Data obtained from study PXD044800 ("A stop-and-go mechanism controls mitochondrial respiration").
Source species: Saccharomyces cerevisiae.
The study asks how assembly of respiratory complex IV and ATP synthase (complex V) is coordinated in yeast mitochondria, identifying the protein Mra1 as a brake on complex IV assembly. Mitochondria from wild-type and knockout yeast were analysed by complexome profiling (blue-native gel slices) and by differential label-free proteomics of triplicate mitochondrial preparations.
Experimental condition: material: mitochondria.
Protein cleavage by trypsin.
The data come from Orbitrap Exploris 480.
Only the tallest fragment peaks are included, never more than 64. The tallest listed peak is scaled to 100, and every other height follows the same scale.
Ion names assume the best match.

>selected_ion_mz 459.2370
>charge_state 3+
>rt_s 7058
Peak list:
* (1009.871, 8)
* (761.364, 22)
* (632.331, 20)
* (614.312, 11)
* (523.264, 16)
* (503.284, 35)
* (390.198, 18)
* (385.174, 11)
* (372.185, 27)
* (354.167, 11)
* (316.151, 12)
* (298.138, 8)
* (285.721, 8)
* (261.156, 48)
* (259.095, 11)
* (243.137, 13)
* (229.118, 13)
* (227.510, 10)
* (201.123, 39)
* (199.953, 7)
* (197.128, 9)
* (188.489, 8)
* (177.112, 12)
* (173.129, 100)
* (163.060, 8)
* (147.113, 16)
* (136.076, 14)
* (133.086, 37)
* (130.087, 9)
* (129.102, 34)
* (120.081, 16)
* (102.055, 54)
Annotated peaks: {"147.113": "y1 +K", "261.156": "y2 +N", "390.198": "y3 +E", "503.284": "y4 +I", "632.331": "y5 +E", "761.364": "y6 +E", "201.123": "b2 +SI", "129.102": "y1-18", "130.087": "y1-17", "372.185": "y3-18", "243.137": "y4-18(2+)", "614.312": "y5-18", "173.129": "a2", "229.118": "int(LD)", "298.138": "int(LDS-18)", "316.151": "int(LDS)", "102.055": "E immonium"}
Best hit: SILDSVEEIENK, 99%
Elemental formula: C58H98N14O24; Theoretical neutral mass: 1374.6878 Da; Intensity explained: 72%; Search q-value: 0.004; Taxon: Saccharomyces cerevisiae